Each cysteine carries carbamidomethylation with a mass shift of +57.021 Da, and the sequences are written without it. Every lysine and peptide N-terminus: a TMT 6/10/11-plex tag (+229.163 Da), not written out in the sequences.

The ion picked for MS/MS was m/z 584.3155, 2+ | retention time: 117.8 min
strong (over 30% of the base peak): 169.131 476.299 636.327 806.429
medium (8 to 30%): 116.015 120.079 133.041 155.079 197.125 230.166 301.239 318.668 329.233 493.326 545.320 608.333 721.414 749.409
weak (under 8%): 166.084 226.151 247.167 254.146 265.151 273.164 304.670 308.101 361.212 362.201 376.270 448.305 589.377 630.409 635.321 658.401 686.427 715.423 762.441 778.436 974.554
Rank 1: VFCIGPVF
Confidence: 0.99
Other contenders: -
Modifications: only the fixed ones | Theoretical neutral mass: 1166.6361 Da | Explained intensity: 83% | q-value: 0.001 | Protein match: Aspartate--tRNA ligase, cytoplasmic (Dars1, Q922B2) | Protein positions: 265-272 | Species: Mus musculus | Order taken from the database: none
Assigned peaks: 166.084 y1; 265.151 y2; 362.201 y3; 329.233 b1; 476.299 b2; 636.327 b3; 749.409 b4; 806.429 b5; 301.239 a1; 448.305 a2; 608.333 a3; 721.414 a4; 778.436 a5; 155.079 int GP; 169.131 int PV-CO; 197.125 int PV; 254.146 int GPV; 308.101 int FC; 120.079 immonium F; 133.041 immonium C(cam); 230.166 cleaved tag

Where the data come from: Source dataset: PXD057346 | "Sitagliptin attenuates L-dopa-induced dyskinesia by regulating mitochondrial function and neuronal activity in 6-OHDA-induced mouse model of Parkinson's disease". In terms of species, the sample is from Mus musculus. Experimental condition: run type: fraction series; material: striatum; mixed conditions: vehicle + L-dopa and sitagliptin + L-dopa; fraction: fraction 07. Protein cleavage by trypsin. Which instrument and fragmentation? Orbitrap Exploris 240 and HCD.